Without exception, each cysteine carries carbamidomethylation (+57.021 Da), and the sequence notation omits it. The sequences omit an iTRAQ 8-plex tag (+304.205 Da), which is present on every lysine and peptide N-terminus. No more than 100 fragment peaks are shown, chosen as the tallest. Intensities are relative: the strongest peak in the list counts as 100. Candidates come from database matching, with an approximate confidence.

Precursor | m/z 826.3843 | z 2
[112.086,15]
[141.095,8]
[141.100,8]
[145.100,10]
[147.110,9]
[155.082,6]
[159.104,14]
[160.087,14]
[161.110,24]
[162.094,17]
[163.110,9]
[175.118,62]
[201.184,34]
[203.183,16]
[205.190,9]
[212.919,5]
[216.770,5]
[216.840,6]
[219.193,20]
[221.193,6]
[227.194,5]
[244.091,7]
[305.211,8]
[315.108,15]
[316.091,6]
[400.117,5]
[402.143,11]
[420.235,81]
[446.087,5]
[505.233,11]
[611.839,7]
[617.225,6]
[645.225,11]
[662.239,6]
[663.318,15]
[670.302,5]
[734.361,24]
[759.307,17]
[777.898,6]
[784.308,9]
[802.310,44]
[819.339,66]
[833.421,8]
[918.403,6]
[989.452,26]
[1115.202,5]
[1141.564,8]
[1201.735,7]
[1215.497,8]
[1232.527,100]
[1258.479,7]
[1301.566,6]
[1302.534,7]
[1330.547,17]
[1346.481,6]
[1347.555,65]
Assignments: 1232.527 (y13), 420.235 (b1), 819.339 (y8), 175.118 (y1), 802.310 (y8-NH3), 989.452 (y10), 734.361 (b5), 663.318 (b4), 112.086 (immonium R-NH3), 315.108 (internal-PGC), 505.233 (y5), 402.143 (internal-PGCS), 833.421 (b6), 305.211 (intact tag), 1215.497 (y13-NH3), 244.091 (internal-GGE), 918.403 (y9), 155.082 (internal-PG)
Ranked matches:
* DGGEAVPGCSGGER (confidence 90%)
Modified residues: only the fixed ones | Theoretical neutral mass: 1650.7575 Da | Share of listed intensity explained: 55% | Bonds covered: 6 of 13

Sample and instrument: The biological source of the sample is Phaeodactylum tricornutum. Conditions of this sample: material: cells. The digesting enzyme was trypsin. Instrument: LTQ Orbitrap Velos.